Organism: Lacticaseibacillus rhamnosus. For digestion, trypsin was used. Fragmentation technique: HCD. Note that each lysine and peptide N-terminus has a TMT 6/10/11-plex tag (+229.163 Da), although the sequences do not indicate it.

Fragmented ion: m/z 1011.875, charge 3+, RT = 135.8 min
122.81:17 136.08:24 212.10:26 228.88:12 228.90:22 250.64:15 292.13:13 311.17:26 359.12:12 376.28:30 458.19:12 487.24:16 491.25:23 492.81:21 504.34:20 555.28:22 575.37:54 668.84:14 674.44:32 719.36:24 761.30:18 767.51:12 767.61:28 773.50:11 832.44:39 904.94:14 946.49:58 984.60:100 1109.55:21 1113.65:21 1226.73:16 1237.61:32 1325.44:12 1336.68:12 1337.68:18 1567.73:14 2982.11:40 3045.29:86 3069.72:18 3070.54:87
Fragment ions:
- 376.28: y1 +K
- 504.34: y2 +Q
- 575.37: y3 +A
- 674.44: y4 +V
- 773.50: y5 +V
- 984.60: y7 +PN
- 492.81: y7^2+
- 1113.65: y8 +E
- 1226.73: y9 +L
- 719.36: b4
- 832.44: b5 +L
- 946.49: b6 +N
- 1109.55: b7 +Y
- 1237.61: b8 +Q
- 1336.68: b9 +V
- 212.10: internal PN
- 292.13: internal YQ
- 311.17: internal PNV
- 359.12: internal DDQ
- 458.19: internal QVDD
- 136.08: immonium Y
- 1337.68: b9 13C
Rank 1: TMQELNYQVDDQLLEPNVVAQK
Probability: 0.99
Modified residues: only the fixed ones; Chemical formula: C127[13C]8H219N31[15N]2O43S; Share of listed intensity explained: 57%; Bonds covered: 14 of 21; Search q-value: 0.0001; Observed mass: 3032.603 Da; Order taken from the database: T1-E4, D10-L13, P16-N17